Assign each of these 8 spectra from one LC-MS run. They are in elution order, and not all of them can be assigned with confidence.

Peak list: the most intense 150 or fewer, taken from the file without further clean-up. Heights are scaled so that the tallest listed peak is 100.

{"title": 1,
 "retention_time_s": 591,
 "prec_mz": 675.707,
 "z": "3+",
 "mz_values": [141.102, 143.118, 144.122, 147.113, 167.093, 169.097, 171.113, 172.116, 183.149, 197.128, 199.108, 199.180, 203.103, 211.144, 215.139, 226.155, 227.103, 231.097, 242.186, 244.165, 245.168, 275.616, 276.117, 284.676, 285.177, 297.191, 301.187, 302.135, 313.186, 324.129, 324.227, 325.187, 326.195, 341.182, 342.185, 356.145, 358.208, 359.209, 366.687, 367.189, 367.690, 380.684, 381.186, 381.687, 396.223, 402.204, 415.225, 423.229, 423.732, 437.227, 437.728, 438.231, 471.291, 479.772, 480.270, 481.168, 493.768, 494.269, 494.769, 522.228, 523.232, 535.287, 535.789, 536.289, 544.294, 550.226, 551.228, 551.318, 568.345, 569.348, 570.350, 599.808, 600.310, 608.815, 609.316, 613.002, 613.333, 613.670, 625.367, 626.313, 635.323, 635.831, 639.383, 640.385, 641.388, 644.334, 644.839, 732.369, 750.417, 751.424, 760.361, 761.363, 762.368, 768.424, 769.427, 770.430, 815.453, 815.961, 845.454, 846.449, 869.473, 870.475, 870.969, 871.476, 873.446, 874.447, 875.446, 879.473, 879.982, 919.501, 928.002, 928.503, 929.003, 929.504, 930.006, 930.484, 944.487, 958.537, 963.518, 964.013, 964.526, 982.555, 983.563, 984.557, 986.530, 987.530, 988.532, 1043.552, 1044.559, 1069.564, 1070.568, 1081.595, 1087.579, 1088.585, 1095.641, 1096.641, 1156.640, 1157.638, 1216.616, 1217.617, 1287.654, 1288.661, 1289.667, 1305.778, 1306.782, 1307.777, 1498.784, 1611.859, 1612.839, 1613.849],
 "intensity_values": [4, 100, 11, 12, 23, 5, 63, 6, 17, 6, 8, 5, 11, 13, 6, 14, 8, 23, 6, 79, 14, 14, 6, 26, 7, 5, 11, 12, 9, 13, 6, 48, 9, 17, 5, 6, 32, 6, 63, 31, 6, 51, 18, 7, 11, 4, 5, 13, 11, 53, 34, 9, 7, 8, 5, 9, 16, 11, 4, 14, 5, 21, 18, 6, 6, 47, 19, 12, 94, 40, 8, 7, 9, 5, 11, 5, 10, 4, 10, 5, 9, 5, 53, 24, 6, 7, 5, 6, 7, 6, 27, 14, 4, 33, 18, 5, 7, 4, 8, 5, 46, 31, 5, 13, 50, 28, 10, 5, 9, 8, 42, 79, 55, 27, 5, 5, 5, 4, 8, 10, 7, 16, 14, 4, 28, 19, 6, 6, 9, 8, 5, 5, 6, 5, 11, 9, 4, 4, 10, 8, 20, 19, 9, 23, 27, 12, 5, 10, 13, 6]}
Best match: none found

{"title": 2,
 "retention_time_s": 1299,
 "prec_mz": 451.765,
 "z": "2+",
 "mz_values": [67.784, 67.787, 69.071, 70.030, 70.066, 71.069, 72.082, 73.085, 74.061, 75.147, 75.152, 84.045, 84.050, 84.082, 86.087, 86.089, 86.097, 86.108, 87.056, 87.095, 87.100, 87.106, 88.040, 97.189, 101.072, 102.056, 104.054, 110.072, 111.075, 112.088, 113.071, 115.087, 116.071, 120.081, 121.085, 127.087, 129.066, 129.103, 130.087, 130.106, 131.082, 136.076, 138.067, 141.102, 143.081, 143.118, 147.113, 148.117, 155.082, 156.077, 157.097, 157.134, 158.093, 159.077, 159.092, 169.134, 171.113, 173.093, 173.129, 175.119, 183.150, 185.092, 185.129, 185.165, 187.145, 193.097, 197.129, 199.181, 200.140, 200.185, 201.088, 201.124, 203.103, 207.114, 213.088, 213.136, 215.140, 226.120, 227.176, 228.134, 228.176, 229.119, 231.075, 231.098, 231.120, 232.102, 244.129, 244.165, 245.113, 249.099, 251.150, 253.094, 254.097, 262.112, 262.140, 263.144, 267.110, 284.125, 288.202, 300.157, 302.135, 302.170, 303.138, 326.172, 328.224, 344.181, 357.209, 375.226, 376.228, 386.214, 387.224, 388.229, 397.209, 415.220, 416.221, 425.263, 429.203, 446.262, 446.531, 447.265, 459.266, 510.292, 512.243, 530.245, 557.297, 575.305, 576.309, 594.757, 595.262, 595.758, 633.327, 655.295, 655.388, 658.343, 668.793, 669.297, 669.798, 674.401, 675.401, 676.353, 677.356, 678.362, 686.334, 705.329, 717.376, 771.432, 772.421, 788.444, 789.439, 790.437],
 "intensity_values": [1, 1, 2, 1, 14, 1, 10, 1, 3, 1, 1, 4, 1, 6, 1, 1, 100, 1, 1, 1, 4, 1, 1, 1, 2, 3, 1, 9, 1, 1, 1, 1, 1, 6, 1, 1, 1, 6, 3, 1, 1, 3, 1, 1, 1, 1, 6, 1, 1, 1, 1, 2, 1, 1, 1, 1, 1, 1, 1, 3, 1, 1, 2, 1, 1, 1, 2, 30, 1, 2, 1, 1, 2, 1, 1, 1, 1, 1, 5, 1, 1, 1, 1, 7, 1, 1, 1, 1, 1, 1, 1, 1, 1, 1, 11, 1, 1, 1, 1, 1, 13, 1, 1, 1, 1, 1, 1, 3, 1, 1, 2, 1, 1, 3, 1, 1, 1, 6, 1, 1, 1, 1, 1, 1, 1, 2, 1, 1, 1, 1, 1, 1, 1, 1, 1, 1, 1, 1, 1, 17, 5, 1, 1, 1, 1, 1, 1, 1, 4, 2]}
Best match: none found

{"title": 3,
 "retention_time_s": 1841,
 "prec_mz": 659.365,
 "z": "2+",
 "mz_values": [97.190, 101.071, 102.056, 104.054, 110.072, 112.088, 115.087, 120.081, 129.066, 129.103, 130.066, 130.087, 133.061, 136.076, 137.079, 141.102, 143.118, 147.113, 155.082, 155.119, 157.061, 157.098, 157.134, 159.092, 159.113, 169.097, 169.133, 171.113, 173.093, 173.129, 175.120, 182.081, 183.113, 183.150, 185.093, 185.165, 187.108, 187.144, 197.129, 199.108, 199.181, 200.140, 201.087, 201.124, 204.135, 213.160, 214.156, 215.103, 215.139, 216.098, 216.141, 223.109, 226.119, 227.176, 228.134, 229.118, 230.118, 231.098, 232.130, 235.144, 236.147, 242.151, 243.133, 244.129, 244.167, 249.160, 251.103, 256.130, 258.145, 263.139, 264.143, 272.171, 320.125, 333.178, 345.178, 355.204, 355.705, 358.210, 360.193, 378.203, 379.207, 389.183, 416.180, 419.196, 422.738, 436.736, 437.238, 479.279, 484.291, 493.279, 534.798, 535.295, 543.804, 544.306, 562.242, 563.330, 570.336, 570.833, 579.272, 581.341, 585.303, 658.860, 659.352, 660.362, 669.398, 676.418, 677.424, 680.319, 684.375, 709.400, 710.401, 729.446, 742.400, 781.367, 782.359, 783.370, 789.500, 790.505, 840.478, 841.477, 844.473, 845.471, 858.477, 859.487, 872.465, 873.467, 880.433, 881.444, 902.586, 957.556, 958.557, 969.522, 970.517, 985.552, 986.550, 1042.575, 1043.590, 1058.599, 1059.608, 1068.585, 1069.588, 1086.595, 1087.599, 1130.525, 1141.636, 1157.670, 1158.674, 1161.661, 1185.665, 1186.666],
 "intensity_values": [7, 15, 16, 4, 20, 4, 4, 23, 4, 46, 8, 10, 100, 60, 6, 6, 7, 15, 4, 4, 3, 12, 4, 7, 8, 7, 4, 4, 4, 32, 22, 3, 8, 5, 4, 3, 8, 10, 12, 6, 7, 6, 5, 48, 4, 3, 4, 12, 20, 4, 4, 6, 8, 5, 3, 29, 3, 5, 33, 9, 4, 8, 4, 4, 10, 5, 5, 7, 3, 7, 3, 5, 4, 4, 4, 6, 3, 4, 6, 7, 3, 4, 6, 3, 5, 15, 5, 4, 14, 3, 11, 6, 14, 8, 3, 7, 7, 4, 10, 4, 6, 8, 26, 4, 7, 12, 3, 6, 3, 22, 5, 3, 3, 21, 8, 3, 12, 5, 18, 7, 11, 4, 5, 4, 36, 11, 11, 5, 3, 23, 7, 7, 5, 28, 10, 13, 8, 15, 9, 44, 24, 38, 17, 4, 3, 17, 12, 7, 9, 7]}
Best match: VEVRPQYLTVN (99%)
PTMs: none
Bonds covered: 8 of 10
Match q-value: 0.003
Fragment matches: Q immonium at 101.07 | E immonium at 102.06 | R-NH3 immonium at 112.09 | y1+ at 133.06 | Y immonium at 136.08 | Y immonium isotope at 137.08 | internal LT-CO at 187.14 | internal LT-H2O at 197.13 | a2+ at 201.12 | y2-NH3+ at 215.10 | internal LT at 215.14 | internal LT isotope at 216.14 | internal PQ at 226.12 | b2+ at 229.12 | y2+ at 232.13 | y3+ at 333.18 | b6++ at 355.20 | b6++ isotope at 355.71 | internal YLT-H2O at 360.19 | internal YLT at 378.20 | internal YLT isotope at 379.21 | internal PQY at 389.18 | b7++ at 436.74 | b7++ isotope at 437.24 | b4+ at 484.29 | b8++ at 493.28 | b9-H2O++ at 534.80 | b9-H2O++ isotope at 535.30 | b9++ at 543.80 | b9++ isotope at 544.31 | b5-H2O+ at 563.33 | b5+ at 581.34 | b6+ at 709.40 | b6+ isotope at 710.40 | a7+ at 844.47 | a7+ isotope at 845.47 | b7+ at 872.47 | b7+ isotope at 873.47 | a8+ at 957.56 | a8+ isotope at 958.56 | b8+ at 985.55 | b8+ isotope at 986.55 | a9+ at 1058.60 | a9+ isotope at 1059.61 | b9-H2O+ at 1068.59 | b9-H2O+ isotope at 1069.59 | b9+ at 1086.60 | b9+ isotope at 1087.60 | a10+ at 1157.67 | a10+ isotope at 1158.67 | b10+ at 1185.67 | b10+ isotope at 1186.67

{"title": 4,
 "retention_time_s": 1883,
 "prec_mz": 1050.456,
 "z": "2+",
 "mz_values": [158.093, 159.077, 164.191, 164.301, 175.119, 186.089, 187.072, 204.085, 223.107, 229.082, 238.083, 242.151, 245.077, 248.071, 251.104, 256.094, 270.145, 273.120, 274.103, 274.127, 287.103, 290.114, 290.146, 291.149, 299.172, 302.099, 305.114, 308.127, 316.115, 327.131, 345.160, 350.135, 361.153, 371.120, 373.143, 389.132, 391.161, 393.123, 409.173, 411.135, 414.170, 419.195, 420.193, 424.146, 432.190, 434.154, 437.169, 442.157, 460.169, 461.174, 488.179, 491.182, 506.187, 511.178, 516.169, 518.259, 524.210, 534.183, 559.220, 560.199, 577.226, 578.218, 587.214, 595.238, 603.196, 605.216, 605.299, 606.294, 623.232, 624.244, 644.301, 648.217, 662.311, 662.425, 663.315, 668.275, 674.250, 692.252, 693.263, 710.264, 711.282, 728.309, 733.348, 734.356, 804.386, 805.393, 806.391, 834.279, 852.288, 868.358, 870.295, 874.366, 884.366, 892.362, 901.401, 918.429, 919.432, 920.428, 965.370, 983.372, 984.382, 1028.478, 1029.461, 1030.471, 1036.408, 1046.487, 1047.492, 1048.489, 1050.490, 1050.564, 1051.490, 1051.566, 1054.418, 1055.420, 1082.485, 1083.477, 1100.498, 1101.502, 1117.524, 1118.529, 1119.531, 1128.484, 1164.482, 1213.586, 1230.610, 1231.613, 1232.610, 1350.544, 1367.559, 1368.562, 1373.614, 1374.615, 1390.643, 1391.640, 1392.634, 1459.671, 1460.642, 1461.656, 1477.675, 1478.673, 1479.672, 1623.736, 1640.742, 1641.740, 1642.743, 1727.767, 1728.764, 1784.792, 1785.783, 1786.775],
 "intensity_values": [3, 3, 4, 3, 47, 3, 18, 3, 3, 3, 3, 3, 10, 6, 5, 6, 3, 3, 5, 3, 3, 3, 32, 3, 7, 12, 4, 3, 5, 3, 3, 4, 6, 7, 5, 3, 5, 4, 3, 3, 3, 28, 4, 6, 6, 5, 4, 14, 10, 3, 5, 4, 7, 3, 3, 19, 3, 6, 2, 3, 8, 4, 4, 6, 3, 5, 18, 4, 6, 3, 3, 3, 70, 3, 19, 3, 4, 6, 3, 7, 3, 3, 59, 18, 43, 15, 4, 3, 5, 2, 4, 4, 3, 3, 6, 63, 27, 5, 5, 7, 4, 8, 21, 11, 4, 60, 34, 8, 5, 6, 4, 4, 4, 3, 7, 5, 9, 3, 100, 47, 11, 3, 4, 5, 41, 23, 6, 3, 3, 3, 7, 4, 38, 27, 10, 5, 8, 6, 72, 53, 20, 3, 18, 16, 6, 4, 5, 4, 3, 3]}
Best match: ADEGSYSC[Carbamidomethyl]LAQNAAGSAE[Methyl]ER (45%) / ADEGSYSC[Carbamidomethyl]LAQNAAGSAEE[Methyl]R (45%)
Fragment matches (top candidate): y1-NH3+ at 158.09 | a2+ at 159.08 | y1+ at 175.12 | internal NA at 186.09 | b2+ at 187.07 | internal SY-CO at 223.11 | internal DE at 245.08 | internal SC[Carbamidomethyl] at 248.07 | internal SY at 251.10 | internal EGS-H2O at 256.09 | internal EGS at 274.10 | internal GSY-H2O at 290.11 | internal DEG at 302.10 | internal GSY at 308.13 | b3+ at 316.12 | internal C[Carbamidomethyl]LA at 345.16 | internal SC[Carbamidomethyl]L at 361.15 | internal DEGS at 389.13 | internal YSC[Carbamidomethyl]-H2O at 393.12 | internal YSC[Carbamidomethyl] at 411.14 | internal SC[Carbamidomethyl]LA at 432.19 | internal EGSY at 437.17 | b5-H2O+ at 442.16 | b5+ at 460.17 | b5+ isotope at 461.17 | y4+ at 518.26 | a6+ at 595.24 | b6-H2O+ at 605.22 | b6+ at 623.23 | y6-H2O+ at 644.30 | y6+ at 662.31 | y6+ isotope at 663.32 | b7-H2O+ at 692.25 | b7+ at 710.26 | y7+ at 733.35 | y7+ isotope at 734.36 | y8+ at 804.39 | y8+ isotope at 805.39 | y8+ 2nd isotope at 806.39 | b8-H2O+ at 852.29 | b8+ at 870.30 | y9-NH3+ at 901.40 | y9+ at 918.43 | y9+ isotope at 919.43 | y9+ 2nd isotope at 920.43 | b9-H2O+ at 965.37 | b9+ at 983.37 | b9+ isotope at 984.38 | y10-H2O+ at 1028.48 | y10-NH3+ at 1029.46 | y10-NH3+ isotope at 1030.47 | b10-H2O+ at 1036.41 | y10+ at 1046.49 | y10+ isotope at 1047.49 | y10+ 2nd isotope at 1048.49 | b10+ at 1054.42 | b10+ isotope at 1055.42 | y11-NH3+ at 1100.50 | y11-NH3+ isotope at 1101.50 | y11+ at 1117.52 | y11+ isotope at 1118.53 | y11+ 2nd isotope at 1119.53 | y12-NH3+ at 1213.59 | y12+ at 1230.61 | y12+ isotope at 1231.61 | y12+ 2nd isotope at 1232.61 | b13+ at 1367.56 | b13+ isotope at 1368.56 | y13-NH3+ at 1373.61 | y13-NH3+ isotope at 1374.62 | y13+ at 1390.64 | y13+ isotope at 1391.64 | y13+ 2nd isotope at 1392.63 | y14-H2O+ at 1459.67 | y14-NH3+ at 1460.64 | y14-NH3+ isotope at 1461.66 | y14+ at 1477.68 | y14+ isotope at 1478.67 | y14+ 2nd isotope at 1479.67 | y15+ at 1640.74 | y15+ isotope at 1641.74 | y15+ 2nd isotope at 1642.74 | y16+ at 1727.77 | y16+ isotope at 1728.76 | y17+ at 1784.79 | y17+ isotope at 1785.78 | y17+ 2nd isotope at 1786.78

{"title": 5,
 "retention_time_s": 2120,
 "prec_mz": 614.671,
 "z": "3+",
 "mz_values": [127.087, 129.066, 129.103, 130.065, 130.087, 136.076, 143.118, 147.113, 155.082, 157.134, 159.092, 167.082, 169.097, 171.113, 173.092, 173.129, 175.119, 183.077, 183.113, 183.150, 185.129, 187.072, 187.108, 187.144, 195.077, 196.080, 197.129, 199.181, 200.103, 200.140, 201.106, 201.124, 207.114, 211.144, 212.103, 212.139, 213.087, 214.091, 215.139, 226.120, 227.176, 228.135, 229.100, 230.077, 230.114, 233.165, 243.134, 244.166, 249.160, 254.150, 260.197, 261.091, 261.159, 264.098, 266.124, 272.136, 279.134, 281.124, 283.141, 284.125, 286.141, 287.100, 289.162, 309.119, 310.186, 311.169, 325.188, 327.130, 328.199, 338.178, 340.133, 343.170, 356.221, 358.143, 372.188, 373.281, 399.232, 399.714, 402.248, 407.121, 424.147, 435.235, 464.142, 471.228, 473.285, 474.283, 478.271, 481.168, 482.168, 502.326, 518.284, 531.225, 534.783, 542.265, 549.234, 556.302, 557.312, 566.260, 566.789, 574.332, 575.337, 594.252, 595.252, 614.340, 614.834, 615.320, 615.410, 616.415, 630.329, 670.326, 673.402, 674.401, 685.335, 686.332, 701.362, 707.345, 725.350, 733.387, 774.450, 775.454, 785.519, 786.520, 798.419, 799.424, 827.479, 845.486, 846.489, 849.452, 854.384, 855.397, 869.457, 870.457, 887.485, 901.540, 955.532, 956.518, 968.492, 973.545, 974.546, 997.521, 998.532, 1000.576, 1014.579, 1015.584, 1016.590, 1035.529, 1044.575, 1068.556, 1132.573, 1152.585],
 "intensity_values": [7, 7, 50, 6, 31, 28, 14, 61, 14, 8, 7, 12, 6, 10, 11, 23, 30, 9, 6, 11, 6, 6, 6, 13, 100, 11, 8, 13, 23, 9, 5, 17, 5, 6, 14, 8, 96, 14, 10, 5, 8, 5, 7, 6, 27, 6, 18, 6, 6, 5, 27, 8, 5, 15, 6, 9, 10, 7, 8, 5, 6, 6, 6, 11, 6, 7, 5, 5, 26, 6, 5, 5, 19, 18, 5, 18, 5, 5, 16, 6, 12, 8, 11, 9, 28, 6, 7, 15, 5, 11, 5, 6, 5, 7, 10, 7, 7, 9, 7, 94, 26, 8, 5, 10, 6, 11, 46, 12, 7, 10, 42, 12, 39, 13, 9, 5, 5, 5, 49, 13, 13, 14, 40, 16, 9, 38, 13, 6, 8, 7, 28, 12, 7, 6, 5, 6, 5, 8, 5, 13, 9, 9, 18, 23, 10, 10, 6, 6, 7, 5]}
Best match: [Carbamidomethyl]-KAAPMEIAQATVTALNR (55%) / K[Carbamidomethyl]AAPMEIAQATVTALNR (10%) / anything else (35%)
Fragment matches (top candidate): y1+ at 175.12 | y2-NH3+ at 272.14 | y2+ at 289.16 | b3-H2O+ at 310.19 | b3-NH3+ at 311.17 | b3+ at 328.20 | internal PME-H2O at 340.13 | b6++ at 343.17 | internal PME at 358.14 | internal AQAT at 372.19 | b7++ at 399.71 | y3+ at 402.25 | b8++ at 435.24 | internal PMEI at 471.23 | y4+ at 473.29 | y4+ isotope at 474.28 | y9-H2O++ at 478.27 | b10++ at 534.78 | internal PMEIA at 542.27 | y5-NH3+ at 557.31 | y5+ at 574.33 | y5+ isotope at 575.34 | internal PMEIAQ at 670.33 | y6+ at 673.40 | y6+ isotope at 674.40 | b6+ at 685.34 | b6+ isotope at 686.33 | y7+ at 774.45 | y7+ isotope at 775.45 | b7+ at 798.42 | b7+ isotope at 799.42 | y8-H2O+ at 827.48 | y8+ at 845.49 | y8+ isotope at 846.49 | b8+ at 869.46 | b8+ isotope at 870.46 | y9-H2O+ at 955.53 | y9-NH3+ at 956.52 | y9+ at 973.55 | y9+ isotope at 974.55 | b9+ at 997.52 | b9+ isotope at 998.53 | y10+ at 1044.58 | b10+ at 1068.56 | b11-NH3+ at 1152.59

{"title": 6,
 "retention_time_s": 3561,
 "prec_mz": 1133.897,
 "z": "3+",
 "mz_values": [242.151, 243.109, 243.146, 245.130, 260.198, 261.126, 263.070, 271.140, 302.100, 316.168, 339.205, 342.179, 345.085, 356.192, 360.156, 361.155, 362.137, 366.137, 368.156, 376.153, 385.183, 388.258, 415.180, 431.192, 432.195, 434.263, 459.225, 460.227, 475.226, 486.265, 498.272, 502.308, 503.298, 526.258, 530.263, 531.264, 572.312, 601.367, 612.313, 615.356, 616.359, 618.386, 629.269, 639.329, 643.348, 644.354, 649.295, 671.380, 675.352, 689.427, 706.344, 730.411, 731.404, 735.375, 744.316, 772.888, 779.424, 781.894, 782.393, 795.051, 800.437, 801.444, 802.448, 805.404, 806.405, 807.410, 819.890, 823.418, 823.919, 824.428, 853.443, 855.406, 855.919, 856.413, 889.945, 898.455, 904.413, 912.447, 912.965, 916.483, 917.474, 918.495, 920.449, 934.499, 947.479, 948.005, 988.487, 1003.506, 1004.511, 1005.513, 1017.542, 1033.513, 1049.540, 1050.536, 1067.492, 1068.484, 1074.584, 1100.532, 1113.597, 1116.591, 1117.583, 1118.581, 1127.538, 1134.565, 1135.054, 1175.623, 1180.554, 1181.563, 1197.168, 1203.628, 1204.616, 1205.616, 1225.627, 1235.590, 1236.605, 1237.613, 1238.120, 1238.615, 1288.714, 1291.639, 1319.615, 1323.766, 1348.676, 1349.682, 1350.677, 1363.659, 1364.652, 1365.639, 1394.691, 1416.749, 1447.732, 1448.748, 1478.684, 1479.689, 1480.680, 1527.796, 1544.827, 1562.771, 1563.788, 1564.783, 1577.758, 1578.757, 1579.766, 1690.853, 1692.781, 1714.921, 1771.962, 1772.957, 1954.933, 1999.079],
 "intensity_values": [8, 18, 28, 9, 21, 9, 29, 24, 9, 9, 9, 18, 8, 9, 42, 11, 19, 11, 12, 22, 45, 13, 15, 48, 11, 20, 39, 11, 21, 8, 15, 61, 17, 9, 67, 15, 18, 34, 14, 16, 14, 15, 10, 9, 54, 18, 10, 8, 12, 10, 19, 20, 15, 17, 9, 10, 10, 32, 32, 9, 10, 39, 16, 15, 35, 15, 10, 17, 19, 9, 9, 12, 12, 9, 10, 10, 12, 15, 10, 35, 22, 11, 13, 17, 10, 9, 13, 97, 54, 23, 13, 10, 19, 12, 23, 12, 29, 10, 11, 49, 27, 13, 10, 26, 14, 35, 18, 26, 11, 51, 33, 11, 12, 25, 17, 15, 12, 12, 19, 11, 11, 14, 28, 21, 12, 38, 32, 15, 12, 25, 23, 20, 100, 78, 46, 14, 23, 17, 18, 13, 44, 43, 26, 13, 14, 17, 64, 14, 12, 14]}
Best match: APFDVLYKDGEIVDMLVDC[Carbamidomethyl]SLTDAEVNQLK as its M+2 isotope (99%)
PTMs: carbamidomethylation on C19
Bonds covered: 19 of 29
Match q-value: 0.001
Fragment matches: y2+ at 260.20 | internal DGE at 302.10 | b3+ at 316.17 | internal VNQ at 342.18 | internal NQL at 356.19 | internal PFD at 360.16 | internal C[Carbamidomethyl]SL at 361.16 | y3+ at 388.26 | internal DGEI at 415.18 | b4+ at 431.19 | b4+ isotope at 432.20 | internal PFDV at 459.23 | internal PFDV isotope at 460.23 | y4+ at 502.31 | b5+ at 530.26 | b5+ isotope at 531.26 | internal PFDVL at 572.31 | y5+ at 601.37 | b6+ at 643.35 | b6+ isotope at 644.35 | y6+ at 730.41 | internal PFDVLY at 735.38 | b14-H2O++ at 772.89 | b14++ at 781.89 | b14++ isotope at 782.39 | y7+ at 801.44 | y7+ isotope at 802.45 | b7+ at 806.41 | b7+ isotope at 807.41 | y8-H2O+ at 898.46 | y8+ at 916.48 | b8-NH3+ at 917.47 | b8+ at 934.50 | y9+ at 1017.54 | b9+ at 1049.54 | b9+ isotope at 1050.54 | y10-NH3+ at 1113.60 | p-NH3+++ at 1127.54 | b11+ at 1235.59 | b12+ at 1348.68 | b12+ isotope at 1349.68 | b12+ 2nd isotope at 1350.68 | b13+ at 1447.73 | b14+ at 1562.77 | b14+ isotope at 1563.79 | b14+ 2nd isotope at 1564.78

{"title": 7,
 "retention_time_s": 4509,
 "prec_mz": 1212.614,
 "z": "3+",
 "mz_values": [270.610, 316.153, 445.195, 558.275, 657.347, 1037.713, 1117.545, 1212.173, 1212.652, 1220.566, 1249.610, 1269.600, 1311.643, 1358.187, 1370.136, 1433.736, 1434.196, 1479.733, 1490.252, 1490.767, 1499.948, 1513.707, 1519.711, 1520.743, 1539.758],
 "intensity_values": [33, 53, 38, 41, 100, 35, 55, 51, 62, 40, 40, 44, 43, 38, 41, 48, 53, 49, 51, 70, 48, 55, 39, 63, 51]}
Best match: LSDLEVLQDFLQSATNELVWLNDKEETEVTR as its M+1 isotope (45%) / LSDLEVLQ[Deamidated]DFLQSATNELVWLNDKEETEVTR (10%) / anything else (45%)
Fragment matches (top candidate): b3+ at 316.15 | b5+ at 558.28 | b6+ at 657.35 | y19++ at 1117.55 | y10+ at 1220.57 | y22++ at 1311.64 | y12+ at 1519.71

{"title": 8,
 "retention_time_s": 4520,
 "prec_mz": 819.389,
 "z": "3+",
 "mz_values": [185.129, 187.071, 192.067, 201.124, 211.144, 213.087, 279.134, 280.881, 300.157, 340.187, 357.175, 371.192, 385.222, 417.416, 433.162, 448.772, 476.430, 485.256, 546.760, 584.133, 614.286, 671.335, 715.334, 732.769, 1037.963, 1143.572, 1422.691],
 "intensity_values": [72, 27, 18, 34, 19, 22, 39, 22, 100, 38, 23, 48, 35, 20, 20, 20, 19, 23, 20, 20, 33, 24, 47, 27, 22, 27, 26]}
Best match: no reliable match

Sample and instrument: The enzyme used for digestion was trypsin. Spectrometer: Q Exactive HF.